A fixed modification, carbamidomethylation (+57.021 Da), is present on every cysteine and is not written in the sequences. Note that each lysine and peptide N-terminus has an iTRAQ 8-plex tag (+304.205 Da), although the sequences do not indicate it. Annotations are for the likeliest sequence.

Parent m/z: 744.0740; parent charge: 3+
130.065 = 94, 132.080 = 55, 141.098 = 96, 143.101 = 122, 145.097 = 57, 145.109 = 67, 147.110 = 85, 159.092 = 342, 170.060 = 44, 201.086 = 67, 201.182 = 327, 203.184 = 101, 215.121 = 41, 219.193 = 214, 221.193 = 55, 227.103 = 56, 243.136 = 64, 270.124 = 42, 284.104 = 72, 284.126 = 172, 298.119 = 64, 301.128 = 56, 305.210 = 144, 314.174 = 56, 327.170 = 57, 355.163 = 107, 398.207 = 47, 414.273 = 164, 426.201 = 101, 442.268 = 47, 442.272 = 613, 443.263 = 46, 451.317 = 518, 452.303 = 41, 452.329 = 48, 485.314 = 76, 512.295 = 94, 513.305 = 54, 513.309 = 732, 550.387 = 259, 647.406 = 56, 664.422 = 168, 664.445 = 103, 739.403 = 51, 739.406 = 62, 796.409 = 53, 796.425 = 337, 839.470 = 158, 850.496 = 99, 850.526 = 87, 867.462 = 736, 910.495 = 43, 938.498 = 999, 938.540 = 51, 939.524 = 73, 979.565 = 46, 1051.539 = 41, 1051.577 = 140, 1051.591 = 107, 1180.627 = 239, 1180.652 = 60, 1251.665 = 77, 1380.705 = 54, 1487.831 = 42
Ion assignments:
imm(W)	159.092
int EA	201.086
int PE	227.103
int LE	243.136
int PEG	284.126
int WN	301.128
intact tag	305.210
int APEG	355.163
a1	414.273
int PEGAA	426.201
b1	442.272
y1	451.317
a2	485.314
b2	513.309
y2	550.387
y3-NH3	647.406
b4	739.403
b5	796.425
a6	839.470
b6	867.462
b7	938.498
b8	1051.591
b9	1180.627
b10	1251.665
b11	1380.705
Suggested sequence: HAPEGAALEAEWNVK
How sure: 99%
Other candidates: n/a
Modified residues: only the fixed ones; Elemental formula: C86[13C]14H156N26[15N]2O29; Precursor error: -0.1 ppm; Bond coverage: 12 of 14; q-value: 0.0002; Source protein: transketolase (Ahy_A09g041769, A0A445BDQ8); Location: 389-403; Protein's organism: Arachis hypogaea; Stretches of unproven order: P3-E4, W12-N13

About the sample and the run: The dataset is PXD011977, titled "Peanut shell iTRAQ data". Organism of origin: Arachis hypogaea. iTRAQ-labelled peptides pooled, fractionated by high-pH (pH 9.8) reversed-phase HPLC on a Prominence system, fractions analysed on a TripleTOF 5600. Recorded for this sample: run type: fraction series; material: shell; extract: high-pH reversed-phase peptide fraction; itraq channels: mixed treatment conditions. Proteolytic enzyme: trypsin. Spectra were acquired on TripleTOF 5600.